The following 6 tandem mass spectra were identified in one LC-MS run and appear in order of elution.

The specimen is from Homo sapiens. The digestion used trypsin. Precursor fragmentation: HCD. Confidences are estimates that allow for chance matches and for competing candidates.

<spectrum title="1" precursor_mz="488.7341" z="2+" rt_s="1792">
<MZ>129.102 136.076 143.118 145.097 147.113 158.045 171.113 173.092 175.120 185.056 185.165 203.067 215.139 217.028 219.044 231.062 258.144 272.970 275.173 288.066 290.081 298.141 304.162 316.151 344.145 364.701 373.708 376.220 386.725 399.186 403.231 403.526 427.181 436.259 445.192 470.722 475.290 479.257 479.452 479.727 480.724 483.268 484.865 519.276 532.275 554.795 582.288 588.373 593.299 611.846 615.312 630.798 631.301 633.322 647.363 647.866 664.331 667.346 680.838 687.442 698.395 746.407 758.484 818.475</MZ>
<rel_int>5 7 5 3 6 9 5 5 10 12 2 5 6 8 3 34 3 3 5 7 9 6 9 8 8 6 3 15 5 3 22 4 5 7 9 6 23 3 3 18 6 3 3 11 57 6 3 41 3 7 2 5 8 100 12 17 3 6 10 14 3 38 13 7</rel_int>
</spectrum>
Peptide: N(deam)DLTEVER (99%)
Fragment annotation: y1 at 175.12; y2 at 304.16; y3 at 403.23; y4 at 532.28; y5 at 633.32; y6 at 746.41; y6++ at 373.71; b2 at 231.06; b3 at 344.15; b4 at 445.19; y5-H2O at 615.31; y6-H2O++ at 364.70; b4-H2O at 427.18; a2 at 203.07; a3 at 316.15; precursor-H2O++ at 479.73; int(LT) at 215.14

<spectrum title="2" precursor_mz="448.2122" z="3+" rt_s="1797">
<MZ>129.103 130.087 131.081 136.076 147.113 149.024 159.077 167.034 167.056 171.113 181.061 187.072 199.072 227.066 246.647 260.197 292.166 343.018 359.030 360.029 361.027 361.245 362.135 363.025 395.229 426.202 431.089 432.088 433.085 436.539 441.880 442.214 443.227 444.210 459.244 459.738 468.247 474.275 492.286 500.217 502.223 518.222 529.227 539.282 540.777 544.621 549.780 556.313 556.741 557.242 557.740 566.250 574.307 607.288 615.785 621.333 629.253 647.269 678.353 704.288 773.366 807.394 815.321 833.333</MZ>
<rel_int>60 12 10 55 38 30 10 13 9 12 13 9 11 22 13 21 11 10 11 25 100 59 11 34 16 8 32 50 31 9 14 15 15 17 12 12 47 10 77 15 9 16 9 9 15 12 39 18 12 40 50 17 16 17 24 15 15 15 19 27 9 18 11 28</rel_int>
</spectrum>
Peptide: Q(deam)DYKEGEMTLK (99%)
Fragment annotation: y1 at 147.11; y2 at 260.20; y3 at 361.25; y4 at 492.29; y4++ at 246.65; y5 at 621.33; y6 at 678.35; y7 at 807.39; y8++ at 468.25; y9++ at 549.78; y10++ at 607.29; y1-H2O at 129.10; y1-NH3 at 130.09; y4-H2O at 474.28; y8-H2O++ at 459.24; y8-NH3++ at 459.74; y9-H2O++ at 540.78; b2-H2O at 227.07; b4-H2O at 518.22; b5-H2O at 647.27; b6-H2O at 704.29; b7-H2O at 833.33; precursor-H2O+++ at 442.21; int(EG-CO) at 159.08; int(EG) at 187.07; int(YK) at 292.17; int(KEGE) at 444.21; immonium Y at 136.08

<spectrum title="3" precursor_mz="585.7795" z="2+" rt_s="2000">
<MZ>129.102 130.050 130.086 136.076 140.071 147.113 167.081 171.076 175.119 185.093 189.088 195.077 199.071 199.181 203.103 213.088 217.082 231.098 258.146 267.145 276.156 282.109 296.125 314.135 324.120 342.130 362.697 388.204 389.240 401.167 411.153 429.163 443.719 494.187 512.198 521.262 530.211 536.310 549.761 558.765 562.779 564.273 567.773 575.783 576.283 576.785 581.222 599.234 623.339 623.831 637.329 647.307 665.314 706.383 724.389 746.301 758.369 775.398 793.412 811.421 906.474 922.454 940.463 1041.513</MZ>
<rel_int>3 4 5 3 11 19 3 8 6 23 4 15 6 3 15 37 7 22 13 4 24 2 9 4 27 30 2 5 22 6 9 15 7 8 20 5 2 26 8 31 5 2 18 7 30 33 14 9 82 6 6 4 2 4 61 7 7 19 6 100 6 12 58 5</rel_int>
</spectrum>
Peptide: Q(deam)TESTSFLEK (99%)
Fragment annotation: y1 at 147.11; y2 at 276.16; y3 at 389.24; y4 at 536.31; y5 at 623.34; y6 at 724.39; y6++ at 362.70; y7 at 811.42; y8 at 940.46; y9 at 1041.51; y9++ at 521.26; b2 at 231.10; y1-H2O at 129.10; y1-NH3 at 130.09; y2-H2O at 258.15; y6-H2O at 706.38; y7-H2O at 793.41; y8-H2O at 922.45; b2-H2O at 213.09; b3-H2O at 342.13; b4-H2O at 429.16; b5-H2O at 530.21; a2 at 203.10; int(ST-H2O) at 171.08; int(ST) at 189.09; int(ES-H2O) at 199.07; int(ES) at 217.08

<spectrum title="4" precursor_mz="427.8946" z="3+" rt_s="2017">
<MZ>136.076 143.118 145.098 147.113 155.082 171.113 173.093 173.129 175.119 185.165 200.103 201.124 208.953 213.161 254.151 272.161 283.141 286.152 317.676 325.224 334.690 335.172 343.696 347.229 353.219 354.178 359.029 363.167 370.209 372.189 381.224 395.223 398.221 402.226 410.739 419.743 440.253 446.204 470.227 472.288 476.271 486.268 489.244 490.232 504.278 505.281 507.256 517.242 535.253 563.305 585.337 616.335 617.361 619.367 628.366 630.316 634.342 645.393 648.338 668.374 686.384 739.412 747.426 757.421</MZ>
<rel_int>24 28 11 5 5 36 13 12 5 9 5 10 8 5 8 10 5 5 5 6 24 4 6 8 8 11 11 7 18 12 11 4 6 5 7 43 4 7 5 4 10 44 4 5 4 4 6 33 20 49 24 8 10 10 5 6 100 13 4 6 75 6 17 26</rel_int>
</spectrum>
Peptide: ATAGAYIASQ(deam)TVK (99%)
Fragment annotation: y1 at 147.11; y3 at 347.23; y4 at 476.27; y5 at 563.31; y6 at 634.34; y6++ at 317.68; y7 at 747.43; b2 at 173.09; b5 at 372.19; b6 at 535.25; b7 at 648.34; y6-H2O at 616.34; b2-H2O at 155.08; b4-H2O at 283.14; b5-H2O at 354.18; b6-H2O at 517.24; a2 at 145.10; a6 at 507.26; int(AGA) at 200.10; int(IAS-H2O) at 254.15; int(IAS) at 272.16; int(AGAY) at 363.17; immonium Y at 136.08

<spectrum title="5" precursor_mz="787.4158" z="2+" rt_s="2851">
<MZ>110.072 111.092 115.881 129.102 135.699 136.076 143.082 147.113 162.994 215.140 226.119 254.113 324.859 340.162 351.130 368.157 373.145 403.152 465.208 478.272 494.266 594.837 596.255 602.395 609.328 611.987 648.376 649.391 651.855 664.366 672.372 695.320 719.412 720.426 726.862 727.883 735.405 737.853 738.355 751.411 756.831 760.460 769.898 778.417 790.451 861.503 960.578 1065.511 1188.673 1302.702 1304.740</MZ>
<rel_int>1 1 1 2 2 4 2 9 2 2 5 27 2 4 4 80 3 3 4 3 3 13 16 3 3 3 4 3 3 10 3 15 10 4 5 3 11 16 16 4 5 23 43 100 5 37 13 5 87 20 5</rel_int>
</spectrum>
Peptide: (ac)-TQNPMVTGTSVLGVK (99%)
Fragment annotation: y1 at 147.11; y6 at 602.40; y8 at 760.46; y9 at 861.50; y10 at 960.58; y12 at 1188.67; y12++ at 594.84; y13 at 1302.70; y13++ at 651.86; y1-H2O at 129.10; b2-H2O at 254.11; b3-H2O at 368.16; b4-H2O at 465.21; b5-H2O at 596.26; b6-H2O at 695.32; precursor-H2O++ at 778.42; int(QNP) at 340.16

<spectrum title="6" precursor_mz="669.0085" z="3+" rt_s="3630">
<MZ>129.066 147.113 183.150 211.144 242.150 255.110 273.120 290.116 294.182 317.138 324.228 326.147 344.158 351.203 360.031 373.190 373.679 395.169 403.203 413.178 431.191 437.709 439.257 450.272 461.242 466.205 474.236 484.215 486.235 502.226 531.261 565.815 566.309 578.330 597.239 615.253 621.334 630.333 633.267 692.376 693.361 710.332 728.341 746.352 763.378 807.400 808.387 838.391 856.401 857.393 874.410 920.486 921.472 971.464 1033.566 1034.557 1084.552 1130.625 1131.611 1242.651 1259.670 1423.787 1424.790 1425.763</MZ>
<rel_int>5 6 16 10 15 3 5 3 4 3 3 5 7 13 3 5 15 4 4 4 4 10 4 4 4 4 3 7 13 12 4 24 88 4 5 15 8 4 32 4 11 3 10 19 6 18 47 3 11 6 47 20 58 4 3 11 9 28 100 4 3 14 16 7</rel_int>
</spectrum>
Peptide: AGGSASAMLQPLLDN(deam)QVGFK (95%)
Fragment annotation: y1 at 147.11; y2 at 294.18; y3 at 351.20; y4 at 450.27; y5 at 578.33; y6 at 693.36; y7 at 808.39; y8 at 921.47; y8++ at 461.24; y9 at 1034.56; y10 at 1131.61; y10++ at 566.31; y11 at 1259.67; y11++ at 630.33; b2 at 129.07; b4 at 273.12; b5 at 344.16; b6 at 431.19; b7 at 502.23; b8 at 633.27; b9 at 746.35; b10 at 874.41; b11 at 971.46; b12 at 1084.55; y11-NH3 at 1242.65; y11-H2O++ at 621.33; b4-H2O at 255.11; b5-H2O at 326.15; b6-H2O at 413.18; b7-H2O at 484.22; b8-H2O at 615.25; b9-H2O at 728.34; b10-H2O at 856.40; b10-NH3 at 857.39; int(PL-CO) at 183.15; int(PL) at 211.14; int(LQ) at 242.15; int(SAM) at 290.12; int(PLL) at 324.23; int(MLQ) at 373.19; int(SAML) at 403.20; int(PLLD) at 439.26